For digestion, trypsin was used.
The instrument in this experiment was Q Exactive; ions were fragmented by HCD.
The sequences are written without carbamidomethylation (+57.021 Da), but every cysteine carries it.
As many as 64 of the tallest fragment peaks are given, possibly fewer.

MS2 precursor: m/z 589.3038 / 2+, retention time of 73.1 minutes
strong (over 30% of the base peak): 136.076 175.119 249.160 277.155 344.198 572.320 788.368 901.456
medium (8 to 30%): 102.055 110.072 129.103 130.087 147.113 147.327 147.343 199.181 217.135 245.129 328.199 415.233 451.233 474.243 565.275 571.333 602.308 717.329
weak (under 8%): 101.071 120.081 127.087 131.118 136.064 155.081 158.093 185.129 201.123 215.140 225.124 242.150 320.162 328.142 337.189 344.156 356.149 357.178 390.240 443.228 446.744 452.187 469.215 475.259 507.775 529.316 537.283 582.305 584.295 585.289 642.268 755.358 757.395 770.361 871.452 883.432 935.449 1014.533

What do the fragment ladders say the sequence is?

Precursor record: m/z 589.3038 | charge 2+ | neutral mass 1176.593 Da.

y series, C-terminal residue first, counted from water plus a proton (19.018):
y1 147.113: +128.095 = K
y2 337.189: +190.076 = W(+3.99)
y3 474.243: +137.054 = H
y4 602.308: +128.065 = Q
y5 717.329: +115.021 = D
y6 788.368: +71.039 = A
y7 901.456: +113.088 = L/I
y8 1014.533: +113.077 = L/I
Interval from the last y ion to the full peptide (MH+): 163.07 = Y

The b series goes from the N-terminus, and its starting value is a proton (1.007):
b2 277.155: +276.148 = perhaps L/I + Y (order unknown)
b3 390.240: +113.085 = L/I

Spectrum assigned to YLIADQHW(+3.99)K (calc. 1176.593 Da). The masses do not tell L from I, so that choice is not read from the ladders.

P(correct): 0.90
Annotation: 249.160 = a2, 136.076 = Imm-Y, 901.456 = y7, 788.368 = y6, 277.155 = b2, 717.329 = y5, 110.072 = Imm-H, 147.113 = y1, 129.103 = y1-H2O, 451.233 = y7 2+, 602.308 = y4, 474.243 = y3, 130.087 = y1-NH3, 585.289 = y4-NH3, 1014.533 = y8, 337.189 = y2, 320.162 = y2-NH3, 452.187 = internal-ADQH, 507.775 = y8 2+, 185.129 = internal-IA, 328.142 = internal-HW(+3.99), 101.071 = Imm-Q, 770.361 = y6-H2O, 883.432 = y7-H2O, 584.295 = y4-H2O, 390.240 = b3